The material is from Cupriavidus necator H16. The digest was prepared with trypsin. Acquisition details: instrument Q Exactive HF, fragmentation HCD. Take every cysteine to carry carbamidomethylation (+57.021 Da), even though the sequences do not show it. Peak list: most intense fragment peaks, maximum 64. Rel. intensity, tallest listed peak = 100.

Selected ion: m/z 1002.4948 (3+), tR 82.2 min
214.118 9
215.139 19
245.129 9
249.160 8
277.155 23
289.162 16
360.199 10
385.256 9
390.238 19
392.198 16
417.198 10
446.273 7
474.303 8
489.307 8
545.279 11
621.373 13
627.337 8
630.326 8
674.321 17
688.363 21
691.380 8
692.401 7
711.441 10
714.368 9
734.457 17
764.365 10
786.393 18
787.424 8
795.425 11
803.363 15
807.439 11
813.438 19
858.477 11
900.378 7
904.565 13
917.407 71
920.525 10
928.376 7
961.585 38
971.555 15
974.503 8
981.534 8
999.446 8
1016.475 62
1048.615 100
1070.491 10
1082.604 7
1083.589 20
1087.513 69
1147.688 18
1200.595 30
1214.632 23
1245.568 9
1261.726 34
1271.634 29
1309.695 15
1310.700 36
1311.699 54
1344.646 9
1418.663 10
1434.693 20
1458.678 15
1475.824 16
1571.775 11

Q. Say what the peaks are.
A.
289.16: y3 +GGR
360.20: y4 +A
545.28: y6 +NA
674.32: y7 +E
803.36: y8 +E
917.41: y9 +N
1016.48: y10 +V
1087.51: y11 +A
1200.60: y12 +I
1271.63: y13 +A
1434.69: y14 +Y
215.14: b2 +TL
417.20: b4 +SD
627.34: b6 +PL
714.37: b7 +S
813.44: b8 +V
1344.65: b12
1571.78: b14 +NL
900.38: y9-NH3
999.45: y10-NH3
1070.49: y11-NH3
795.43: b8-H2O
214.12: internal-VN

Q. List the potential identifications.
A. TLSDPLSVMDWVNLYAIAVNEENAAGGR, probability 99%
Looks chimeric with: YLLVCDPLDGSANIDVNVSGGIIFSVLR (3+), giving b2 277.16, b3 390.24, y4 474.30, b4 489.31, y5 621.37, y6 734.46, b6 764.37, y8 904.57, y9 961.59, b8 974.50, y10 1048.62, y11 1147.69, y12 1261.73, b13 1418.66, y14 1475.82